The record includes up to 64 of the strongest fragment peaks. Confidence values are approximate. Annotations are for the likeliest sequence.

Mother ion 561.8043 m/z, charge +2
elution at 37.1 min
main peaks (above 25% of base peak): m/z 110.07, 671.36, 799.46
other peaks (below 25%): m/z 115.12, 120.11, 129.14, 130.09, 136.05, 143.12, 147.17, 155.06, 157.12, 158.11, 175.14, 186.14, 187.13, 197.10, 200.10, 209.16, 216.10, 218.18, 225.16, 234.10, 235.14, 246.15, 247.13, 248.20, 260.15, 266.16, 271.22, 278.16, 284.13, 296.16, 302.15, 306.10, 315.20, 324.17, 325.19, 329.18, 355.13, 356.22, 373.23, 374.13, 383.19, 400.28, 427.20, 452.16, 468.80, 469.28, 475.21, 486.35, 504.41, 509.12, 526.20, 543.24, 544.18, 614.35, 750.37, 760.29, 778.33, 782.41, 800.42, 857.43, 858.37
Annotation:
ion	m/z
y6	671.36
Imm-H	110.07
y7	799.46
b3	324.17
y7 M+1	800.42
b3-H2O	306.10
y1	175.14
y3-NH3	356.22
y3	373.23
y8^2+	468.80
b4	452.16
y4	486.35
a3	296.16
y7^2+	400.28
b2	187.13
y7-NH3	782.41
y5	614.35
y1-H2O	157.12
y3 M+1	374.13
b7	750.37
Best match: DAHKGQLPTR, probability 99%
Calculated monoisotopic mass: 1121.5942 Da | Error: -0.1 ppm | Intensity explained: 57% | Bonds covered: 7 of 9 | Protein match: Aconitate hydratase B (acnB, P36683) | Species: Escherichia coli | Measured neutral mass: 1121.594 Da | Residues whose order the peaks leave open: D1-A2, P8-T9

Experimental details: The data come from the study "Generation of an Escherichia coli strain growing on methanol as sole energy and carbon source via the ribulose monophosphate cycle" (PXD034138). The origin of the sample is Escherichia coli. Experimental condition: material: cells. Peptides were generated by digestion with trypsin. Recorded on Orbitrap Fusion Lumos. Fragments were measured at unit resolution, so match them within 0.5 m/z.